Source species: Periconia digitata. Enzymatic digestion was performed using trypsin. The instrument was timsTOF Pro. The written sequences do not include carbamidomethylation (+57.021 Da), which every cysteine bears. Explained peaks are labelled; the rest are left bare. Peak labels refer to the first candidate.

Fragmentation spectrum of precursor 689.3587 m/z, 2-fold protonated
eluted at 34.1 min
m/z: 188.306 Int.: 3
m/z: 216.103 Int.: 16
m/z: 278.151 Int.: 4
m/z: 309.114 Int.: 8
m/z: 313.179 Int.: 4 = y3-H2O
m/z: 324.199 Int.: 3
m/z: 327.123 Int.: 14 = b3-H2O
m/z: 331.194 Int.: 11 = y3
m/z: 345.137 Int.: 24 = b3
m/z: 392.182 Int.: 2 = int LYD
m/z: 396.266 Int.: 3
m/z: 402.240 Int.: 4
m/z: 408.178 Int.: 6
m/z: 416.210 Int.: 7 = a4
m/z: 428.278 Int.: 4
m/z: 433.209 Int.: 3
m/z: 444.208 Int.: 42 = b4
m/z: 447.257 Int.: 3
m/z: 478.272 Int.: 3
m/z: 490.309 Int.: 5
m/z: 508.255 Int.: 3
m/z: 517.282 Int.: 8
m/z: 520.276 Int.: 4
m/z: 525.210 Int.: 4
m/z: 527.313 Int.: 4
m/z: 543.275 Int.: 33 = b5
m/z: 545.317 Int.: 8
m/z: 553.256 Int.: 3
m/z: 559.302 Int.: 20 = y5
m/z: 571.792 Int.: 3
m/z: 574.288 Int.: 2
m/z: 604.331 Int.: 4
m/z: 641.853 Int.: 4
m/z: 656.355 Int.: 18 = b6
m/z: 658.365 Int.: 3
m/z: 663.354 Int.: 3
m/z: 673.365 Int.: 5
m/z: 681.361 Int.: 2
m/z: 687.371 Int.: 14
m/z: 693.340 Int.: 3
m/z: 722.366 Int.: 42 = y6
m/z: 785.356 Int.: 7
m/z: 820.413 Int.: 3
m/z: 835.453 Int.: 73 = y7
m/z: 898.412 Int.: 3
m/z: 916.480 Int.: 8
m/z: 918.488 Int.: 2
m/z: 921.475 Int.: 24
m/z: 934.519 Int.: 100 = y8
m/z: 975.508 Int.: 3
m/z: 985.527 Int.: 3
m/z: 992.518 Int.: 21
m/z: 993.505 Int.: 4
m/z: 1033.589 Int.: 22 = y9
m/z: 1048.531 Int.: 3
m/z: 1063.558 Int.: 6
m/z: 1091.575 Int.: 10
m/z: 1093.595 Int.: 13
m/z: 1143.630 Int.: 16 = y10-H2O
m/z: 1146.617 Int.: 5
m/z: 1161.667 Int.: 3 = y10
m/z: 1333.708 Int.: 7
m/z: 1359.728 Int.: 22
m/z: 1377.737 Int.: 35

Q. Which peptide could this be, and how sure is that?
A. (+42.01)-SSQVVLYDLPSK
Assignment confidence: 0.99
Not ruled out: none

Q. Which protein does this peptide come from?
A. Uncharacterized protein (PDIGIT_LOCUS14585, A0A9W4XRY2), residues 2 to 13.

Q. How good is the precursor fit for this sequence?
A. The mass error is -11.5 ppm, as the calculated m/z is 689.3666.